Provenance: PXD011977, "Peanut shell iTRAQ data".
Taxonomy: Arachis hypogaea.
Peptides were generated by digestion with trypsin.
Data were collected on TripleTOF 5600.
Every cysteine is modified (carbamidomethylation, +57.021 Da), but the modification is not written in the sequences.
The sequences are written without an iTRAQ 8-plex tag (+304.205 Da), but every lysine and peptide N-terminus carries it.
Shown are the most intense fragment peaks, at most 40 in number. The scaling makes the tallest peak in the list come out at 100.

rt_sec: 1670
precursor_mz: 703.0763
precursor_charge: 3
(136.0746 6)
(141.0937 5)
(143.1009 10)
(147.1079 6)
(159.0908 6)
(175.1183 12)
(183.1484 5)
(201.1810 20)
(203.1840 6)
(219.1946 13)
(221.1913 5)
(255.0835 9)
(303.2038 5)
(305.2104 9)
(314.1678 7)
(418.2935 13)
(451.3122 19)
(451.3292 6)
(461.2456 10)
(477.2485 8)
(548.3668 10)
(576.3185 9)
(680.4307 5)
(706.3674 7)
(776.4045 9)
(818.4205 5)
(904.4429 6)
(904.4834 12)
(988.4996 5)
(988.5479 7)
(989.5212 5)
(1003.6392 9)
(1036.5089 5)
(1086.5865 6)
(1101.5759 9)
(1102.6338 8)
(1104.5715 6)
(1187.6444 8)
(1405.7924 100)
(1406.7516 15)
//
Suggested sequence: GDVEAQLSPILTQK 90%
Modifications: only the fixed ones
Error: -3.6 ppm
Cleavages seen: 6 of 13
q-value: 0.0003
Stretches of unproven order: G1-V3, E4-A5, L7-S8, P9-L11, T12-Q13
Marked peaks:
cleaved tag: 305.21
y1: 451.31
b3: 576.32
y3: 680.43
b5: 776.40
b6: 904.48
y6: 1003.64
b8-18: 1086.59
b8: 1104.57